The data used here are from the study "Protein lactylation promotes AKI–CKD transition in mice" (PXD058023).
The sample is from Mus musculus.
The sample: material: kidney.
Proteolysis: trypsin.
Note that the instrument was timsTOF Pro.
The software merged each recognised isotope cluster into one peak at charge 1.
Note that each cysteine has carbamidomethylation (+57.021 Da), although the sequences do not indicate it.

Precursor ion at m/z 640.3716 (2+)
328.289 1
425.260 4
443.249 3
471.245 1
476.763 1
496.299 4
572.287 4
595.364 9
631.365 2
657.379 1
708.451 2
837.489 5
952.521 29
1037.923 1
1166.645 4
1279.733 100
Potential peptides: {"LK[+86.0368]DEIVAHLR": "90%"}
Modified residues: hydroxyisobutyrylation on K2 | Calculated mass: 1278.7296 Da | Mass error: -0.7 ppm | Matched intensity: 97% | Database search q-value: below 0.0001 | Source protein: Complex I intermediate-associated protein 30, mitochondrial (Ndufaf1, Q9CWX2) | Residues: 98-107 | Taxon: Mus musculus | Residues the ladder does not order: H8-R10
Explained peaks: 1279.733 -> prec+ | 952.521 -> y8+ | 595.364 -> y5+ | 837.489 -> y7+ | 425.260 -> y3+ | 496.299 -> y4+ | 1166.645 -> y9+ | 572.287 -> b4+ | 443.249 -> b3+ | 708.451 -> y6+ | 631.365 -> prec-H2O++ | 476.763 -> y8++